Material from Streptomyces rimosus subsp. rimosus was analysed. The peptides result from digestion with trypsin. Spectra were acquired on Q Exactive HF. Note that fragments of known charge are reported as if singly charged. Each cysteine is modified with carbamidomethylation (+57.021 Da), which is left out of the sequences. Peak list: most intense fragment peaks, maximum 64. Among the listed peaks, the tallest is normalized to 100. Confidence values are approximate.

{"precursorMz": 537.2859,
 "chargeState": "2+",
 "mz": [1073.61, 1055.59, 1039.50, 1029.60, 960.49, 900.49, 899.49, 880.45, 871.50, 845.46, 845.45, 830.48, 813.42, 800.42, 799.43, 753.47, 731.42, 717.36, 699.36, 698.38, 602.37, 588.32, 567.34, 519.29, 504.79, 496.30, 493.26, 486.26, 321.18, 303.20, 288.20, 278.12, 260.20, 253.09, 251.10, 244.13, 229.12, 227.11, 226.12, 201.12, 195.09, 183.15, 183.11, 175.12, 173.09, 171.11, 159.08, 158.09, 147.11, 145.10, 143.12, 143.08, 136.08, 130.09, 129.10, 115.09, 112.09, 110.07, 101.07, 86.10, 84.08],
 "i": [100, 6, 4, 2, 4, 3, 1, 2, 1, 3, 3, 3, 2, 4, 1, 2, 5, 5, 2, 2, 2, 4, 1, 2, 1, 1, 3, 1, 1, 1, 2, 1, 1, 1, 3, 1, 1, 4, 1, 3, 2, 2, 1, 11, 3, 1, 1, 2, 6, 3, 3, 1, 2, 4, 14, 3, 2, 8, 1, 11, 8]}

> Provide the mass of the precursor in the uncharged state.
It is 1072.557 Da, since (m/z − 1.00728) × 2 gives that value.

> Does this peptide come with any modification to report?
No, none to report.

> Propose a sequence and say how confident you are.
LDKEGPMGVK
Certainty: 0.99

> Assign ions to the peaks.
84.08 Imm-K-NH3, 86.10 Imm-L/I, 129.10 y1-H2O, 130.09 y1-NH3, 147.11 y1, 201.12 a2, 229.12 b2, 303.20 y3, 486.26 b4, 588.32 y6, 699.36 y7-H2O, 717.36 y7, 845.45 y8, 960.49 y9

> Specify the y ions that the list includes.
y1, y3, y6, y7, y8 and y9.

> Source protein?
HTH-type transcriptional regulator YusO (yusO2, A0ABY3Z072), residues 56 to 65.

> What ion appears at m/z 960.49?
m/z 960.49 is identified as y9, representing the last 9 residues (DKEGPMGVK), charge 1+.